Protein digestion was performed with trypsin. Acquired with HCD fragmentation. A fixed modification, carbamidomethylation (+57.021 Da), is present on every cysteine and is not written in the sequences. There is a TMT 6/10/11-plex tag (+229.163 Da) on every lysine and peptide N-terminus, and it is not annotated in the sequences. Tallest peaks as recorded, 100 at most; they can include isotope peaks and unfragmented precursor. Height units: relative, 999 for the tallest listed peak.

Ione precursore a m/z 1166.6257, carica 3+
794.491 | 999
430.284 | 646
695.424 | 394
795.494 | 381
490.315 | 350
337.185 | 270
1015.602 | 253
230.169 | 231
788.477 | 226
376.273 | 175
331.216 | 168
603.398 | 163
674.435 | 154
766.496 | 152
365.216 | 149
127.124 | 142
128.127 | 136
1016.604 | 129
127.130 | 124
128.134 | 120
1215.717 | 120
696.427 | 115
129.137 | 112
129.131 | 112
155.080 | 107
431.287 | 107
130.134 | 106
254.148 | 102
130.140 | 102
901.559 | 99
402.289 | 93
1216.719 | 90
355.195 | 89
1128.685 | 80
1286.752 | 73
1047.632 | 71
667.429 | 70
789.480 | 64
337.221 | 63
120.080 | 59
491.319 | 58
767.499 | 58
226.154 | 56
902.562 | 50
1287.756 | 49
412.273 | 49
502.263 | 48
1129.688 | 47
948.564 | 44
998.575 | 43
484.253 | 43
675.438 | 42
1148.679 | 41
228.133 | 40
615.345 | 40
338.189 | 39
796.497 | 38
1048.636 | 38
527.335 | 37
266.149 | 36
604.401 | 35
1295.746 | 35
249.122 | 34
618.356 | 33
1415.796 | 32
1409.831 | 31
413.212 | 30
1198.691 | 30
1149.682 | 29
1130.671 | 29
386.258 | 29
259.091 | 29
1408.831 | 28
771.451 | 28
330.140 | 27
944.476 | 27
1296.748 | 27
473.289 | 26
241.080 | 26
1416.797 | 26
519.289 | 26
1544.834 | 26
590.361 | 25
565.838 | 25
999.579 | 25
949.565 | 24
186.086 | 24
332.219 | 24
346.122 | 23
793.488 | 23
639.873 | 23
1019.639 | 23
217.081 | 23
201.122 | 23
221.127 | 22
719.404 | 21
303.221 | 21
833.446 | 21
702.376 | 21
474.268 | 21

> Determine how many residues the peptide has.
A total of 30 residues.

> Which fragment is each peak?
y1	376.273
y2	490.315
y3	603.398
y4	674.435
y5	788.477
y6	901.559
y7	1015.602
y8	1128.685
y9	1215.717
y10	1286.752
y11	1415.796
y12	1544.834
b1	331.216
b2	430.284
b3	527.335
b5	695.424
b6	794.491
b8	948.564
b9	1047.632
b10	1148.679
b11	1295.746
b12	1408.831
y2-NH3	473.289
y5-NH3	771.451
y7-NH3	998.575
y9-NH3	1198.691
b2-H2O	412.273
b10-H2O	1130.671
a1	303.221
a2	402.289
a5	667.429
a6	766.496
a9	1019.639
PG internal	155.080
GQ internal	186.086
VT internal	201.122
SE internal	217.081
TF-CO internal	221.127
IN internal	228.133
EE-H2O internal	241.080
TF internal	249.122
VPG internal	254.148
EE internal	259.091
PPA internal	266.149
SGGQ internal	330.140
SEE internal	346.122
PGVT internal	355.195
VPPA internal	365.216
NLNA internal	413.212
PGVTF internal	502.263
PPAVPG internal	519.289
PGVTFL internal	615.345
immonium F	120.080
cleaved tag	230.169
reporter ion	127.124
reporter ion	127.130
reporter ion	128.127
reporter ion	128.134
reporter ion	129.131
reporter ion	129.137
reporter ion	130.134
reporter ion	130.140
b1 M+1	332.219
b2 M+1	431.287
y2 M+1	491.319
y3 M+1	604.401
y4 M+1	675.438
b5 M+1	696.427
a6 M+1	767.499
y5 M+1	789.480
b6 M+1	795.494
b6 M+2	796.497
y6 M+1	902.562
b8 M+1	949.565
y7-NH3 M+1	999.579
y7 M+1	1016.604
b9 M+1	1048.636
y8 M+1	1129.688
b10 M+1	1149.682
y9 M+1	1216.719
y10 M+1	1287.756
b11 M+1	1296.748
b12 M+1	1409.831
y11 M+1	1416.797

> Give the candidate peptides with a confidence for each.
{"TVPPAVPGVTFLSGGQSEEEASINLNAINK": "99%"}

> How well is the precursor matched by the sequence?
Theoretical m/z = 1166.6346, thus error = -7.6 ppm.

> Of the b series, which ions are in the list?
b1, b2, b3, b5, b6, b8, b9, b10, b11 and b12.

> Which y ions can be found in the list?
y1, y2, y3, y4, y5, y6, y7, y8, y9, y10, y11 and y12.